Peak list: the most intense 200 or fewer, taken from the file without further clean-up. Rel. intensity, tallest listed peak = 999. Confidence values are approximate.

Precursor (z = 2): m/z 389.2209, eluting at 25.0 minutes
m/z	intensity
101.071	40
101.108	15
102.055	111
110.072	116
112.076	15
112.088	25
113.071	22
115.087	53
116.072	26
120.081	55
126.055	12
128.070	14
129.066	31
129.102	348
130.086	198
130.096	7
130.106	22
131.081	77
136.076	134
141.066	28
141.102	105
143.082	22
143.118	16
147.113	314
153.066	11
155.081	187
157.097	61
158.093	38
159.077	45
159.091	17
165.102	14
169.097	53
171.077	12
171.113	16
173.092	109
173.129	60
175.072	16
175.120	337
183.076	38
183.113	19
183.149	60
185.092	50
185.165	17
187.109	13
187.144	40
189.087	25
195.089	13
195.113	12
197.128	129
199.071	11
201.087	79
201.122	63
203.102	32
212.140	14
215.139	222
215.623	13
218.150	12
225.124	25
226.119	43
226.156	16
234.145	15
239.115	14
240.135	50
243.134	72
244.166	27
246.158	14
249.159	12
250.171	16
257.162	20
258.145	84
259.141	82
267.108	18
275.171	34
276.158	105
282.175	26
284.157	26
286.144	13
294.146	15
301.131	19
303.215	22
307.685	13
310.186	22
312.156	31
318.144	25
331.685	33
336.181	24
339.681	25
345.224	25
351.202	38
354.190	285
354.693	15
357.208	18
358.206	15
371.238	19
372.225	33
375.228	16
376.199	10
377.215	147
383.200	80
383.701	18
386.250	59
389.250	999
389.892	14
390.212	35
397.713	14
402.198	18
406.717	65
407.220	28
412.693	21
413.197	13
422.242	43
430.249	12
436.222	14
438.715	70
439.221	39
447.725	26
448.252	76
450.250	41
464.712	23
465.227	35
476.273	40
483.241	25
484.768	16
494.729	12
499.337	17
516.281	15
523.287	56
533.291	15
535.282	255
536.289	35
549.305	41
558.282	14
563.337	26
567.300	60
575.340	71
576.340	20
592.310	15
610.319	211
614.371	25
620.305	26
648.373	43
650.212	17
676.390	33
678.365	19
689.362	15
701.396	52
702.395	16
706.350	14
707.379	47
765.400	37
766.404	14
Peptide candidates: {"TTVTVEK": 0.99}
Modifications: none
Chemical formula: C33H60N8O13
Calculated monoisotopic mass: 776.4280 Da
Precursor mass error: -0.9 ppm
Explained intensity: 18%
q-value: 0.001
Precursor neutral mass: 776.427 Da
Order taken from the database: none
Labelled peaks: [(147.11, "y1"), (276.16, "y2"), (375.23, "y3"), (476.27, "y4"), (575.34, "y5"), (676.39, "y6"), (203.10, "b2"), (129.10, "y1-H2O"), (130.09, "y1-NH3"), (258.15, "y2-H2O"), (357.21, "y3-H2O"), (185.09, "b2-H2O"), (284.16, "b3-H2O"), (101.11, "imm K"), (102.06, "imm E"), (130.11, "y1-H2O 13C"), (576.34, "y5 13C")]

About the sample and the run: Species: Mus musculus. The sample: genotype: wild type; material: forebrain; extract: integral membrane fraction (carbonate-extracted); time: adult. Proteins were proteolysed with trypsin.